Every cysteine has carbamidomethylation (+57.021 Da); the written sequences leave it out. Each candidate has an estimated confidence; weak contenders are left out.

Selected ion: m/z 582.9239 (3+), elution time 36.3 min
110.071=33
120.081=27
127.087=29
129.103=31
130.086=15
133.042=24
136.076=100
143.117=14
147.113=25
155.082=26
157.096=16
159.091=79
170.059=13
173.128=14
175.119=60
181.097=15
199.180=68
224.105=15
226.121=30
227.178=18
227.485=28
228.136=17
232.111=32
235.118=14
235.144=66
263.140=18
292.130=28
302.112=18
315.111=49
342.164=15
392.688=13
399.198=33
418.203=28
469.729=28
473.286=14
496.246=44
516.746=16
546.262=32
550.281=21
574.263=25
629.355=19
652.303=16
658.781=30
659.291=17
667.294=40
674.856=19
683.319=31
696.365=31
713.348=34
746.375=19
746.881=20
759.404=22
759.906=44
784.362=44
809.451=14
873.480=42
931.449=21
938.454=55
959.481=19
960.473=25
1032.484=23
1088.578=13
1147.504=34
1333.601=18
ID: GPCVWDTFTHQGGER, very strong, 99%
Chemical formula: C75H107N23O24S
Theoretical neutral mass: 1745.7580 Da
Explained intensity: 39%
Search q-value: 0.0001
Organism: Bos taurus
Neutral mass: 1745.750 Da
Annotated peaks: [(159.091, "immonium W"), (175.119, "y1"), (315.111, "b3"), (784.362, "y7"), (667.294, "y11++"), (1147.504, "y10"), (110.071, "immonium H"), (546.262, "y5"), (683.319, "y6"), (658.781, "y11-NH3++"), (127.087, "a2"), (418.203, "y4"), (120.081, "immonium F"), (155.082, "b2"), (574.263, "y10++"), (133.042, "immonium C(cam)"), (1032.484, "y9"), (931.449, "y8"), (1333.601, "y11"), (516.746, "y9++"), (342.164, "y6++"), (181.097, "y3++"), (392.688, "y7++")]

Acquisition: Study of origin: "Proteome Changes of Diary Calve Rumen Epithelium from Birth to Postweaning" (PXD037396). Sample organism: Bos taurus. Recorded for this sample: strain: Holstein; material: rumen epithelium. Protease for the digest: trypsin. For these measurements the instrument was Q Exactive HF and fragmentation was done by HCD.